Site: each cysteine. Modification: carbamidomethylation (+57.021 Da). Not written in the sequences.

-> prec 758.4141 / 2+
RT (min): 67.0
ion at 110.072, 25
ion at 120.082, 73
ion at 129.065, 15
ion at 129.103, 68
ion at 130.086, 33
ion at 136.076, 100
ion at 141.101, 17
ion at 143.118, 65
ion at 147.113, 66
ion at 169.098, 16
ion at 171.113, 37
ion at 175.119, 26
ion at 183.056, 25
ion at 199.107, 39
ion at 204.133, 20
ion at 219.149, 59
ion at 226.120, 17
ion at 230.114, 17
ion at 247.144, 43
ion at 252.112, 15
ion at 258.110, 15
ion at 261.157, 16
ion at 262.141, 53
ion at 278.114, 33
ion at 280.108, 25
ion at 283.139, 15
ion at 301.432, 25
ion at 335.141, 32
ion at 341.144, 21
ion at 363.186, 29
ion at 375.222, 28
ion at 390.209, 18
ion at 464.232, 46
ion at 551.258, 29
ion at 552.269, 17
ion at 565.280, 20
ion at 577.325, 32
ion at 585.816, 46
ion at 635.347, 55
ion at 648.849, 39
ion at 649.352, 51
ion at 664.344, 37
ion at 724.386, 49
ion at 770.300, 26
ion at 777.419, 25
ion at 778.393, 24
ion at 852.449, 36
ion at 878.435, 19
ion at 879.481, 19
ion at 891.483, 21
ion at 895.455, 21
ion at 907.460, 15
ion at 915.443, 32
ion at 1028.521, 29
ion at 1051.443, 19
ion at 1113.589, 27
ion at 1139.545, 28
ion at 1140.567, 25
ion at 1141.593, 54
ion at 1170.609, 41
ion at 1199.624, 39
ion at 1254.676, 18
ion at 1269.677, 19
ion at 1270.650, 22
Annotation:
y1+ +K 147.113
y2+ +D 262.141
y3+ +I 375.222
y7+ 879.481
y9+ +PH 1113.589
y10+ +G 1170.609
y10++ 585.816
y11+ +V 1269.677
y11++ 635.347
b2+ +FV 247.144
b8+ 915.443
b9+ +I 1028.521
b10+ +L 1141.593
b11+ +I 1254.676
y1-H2O+ 129.103
y1-NH3+ 130.086
a2+ 219.149
imm(H) 110.072
imm(F) 120.082
imm(Y) 136.076
Proposed peptide: FVVGPHYDILIDK
Chance of being right: 99%
Monoisotopic mass: 1514.8133 Da | Intensity explained: 43% | Bond coverage: 9 of 12 | Measured neutral mass: 1514.814 Da | Order not shown by the fragments: F1-V2, P5-H6, Y7-D8

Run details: Sample: Danio rerio. Sample conditions: material: gastrointestinal tract. enzyme=trypsin. MS instrument: Q Exactive HF | fragmentation: HCD.